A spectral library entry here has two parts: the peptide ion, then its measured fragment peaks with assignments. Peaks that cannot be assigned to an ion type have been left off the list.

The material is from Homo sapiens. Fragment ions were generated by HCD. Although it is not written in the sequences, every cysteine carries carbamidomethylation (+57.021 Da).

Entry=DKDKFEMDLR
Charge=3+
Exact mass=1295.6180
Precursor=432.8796
#m/z (Th);Intensity;Annotation
120.081;32;immonium F
158.093;5;y1-NH3
175.119;20;y1
226.119;20;b2-H2O
227.103;3;b2-NH3
244.129;13;b2
271.176;5;y2-NH3
288.203;100;y2
341.146;4;b3-H2O
359.156;8;b3
391.197;4;int DKF
394.541;7;y9^3
403.230;25;y3
426.878;6;precursor-H2O^3
427.206;5;precursor-NH3^3
487.253;4;b4
527.258;9;y8^2
534.271;23;y4
616.311;3;b5-H2O
645.302;6;y5-H2O
663.314;23;y5
810.381;24;y6
$$$$
Reliability: near certain, 99%